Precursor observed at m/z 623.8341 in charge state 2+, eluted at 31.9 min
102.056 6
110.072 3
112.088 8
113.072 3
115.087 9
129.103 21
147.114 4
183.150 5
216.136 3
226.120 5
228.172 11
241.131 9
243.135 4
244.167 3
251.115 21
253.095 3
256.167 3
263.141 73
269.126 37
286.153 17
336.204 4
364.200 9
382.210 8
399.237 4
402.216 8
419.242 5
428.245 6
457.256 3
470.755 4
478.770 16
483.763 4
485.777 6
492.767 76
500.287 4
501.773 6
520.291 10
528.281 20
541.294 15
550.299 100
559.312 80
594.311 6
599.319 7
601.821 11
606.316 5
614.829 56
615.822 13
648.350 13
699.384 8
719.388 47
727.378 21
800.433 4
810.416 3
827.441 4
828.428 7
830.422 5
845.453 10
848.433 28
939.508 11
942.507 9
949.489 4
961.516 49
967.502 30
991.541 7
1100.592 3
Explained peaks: 559.312 [y9^2]; 492.767 [b8^2]; 263.141 [y2]; 614.829 [prec-H2O^2]; 961.516 [y8]; 719.388 [y6]; 269.126 [b2-NH3]; 967.502 [b8-NH3]; 848.433 [y7]; 727.378 [b6]; 528.281 [b4]; 286.153 [b2]; 541.294 [b9^2]; 648.350 [y5]; 520.291 [y4]; 112.088 [immonium R-NH3]; 382.210 [b3-NH3]; 699.384 [a6]; 402.216 [y3-NH3]; 599.319 [b5]; 828.428 [b7]; 102.056 [a1]; 419.242 [y3]; 830.422 [y7-H2O]; 399.237 [b3]; 243.135 [internal LE]; 483.763 [b8-H2O^2]; 800.433 [a7]; 500.287 [a4]; 1100.592 [y9-NH3]; 810.416 [b7-H2O]; 457.256 [internal AQTR]
Call: ERLEAQTRPF, 99%
Molecular formula: C54H87N17O17 | Theoretical neutral mass: 1245.6466 Da | Explained intensity: 67% | Backbone bonds with an ion: 9 of 9 | Observed mass: 1245.654 Da | Residues the ladder does not order: none

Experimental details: The biological material was derived from Homo sapiens. Sample details: clinical group: histologically normal; time: adult; material: heart; extract: basic reversed-phase peptide fractionation; method: basic reversed-phase fractionation, LTQ Orbitrap Velos; fraction: 21. Dissociation method: HCD.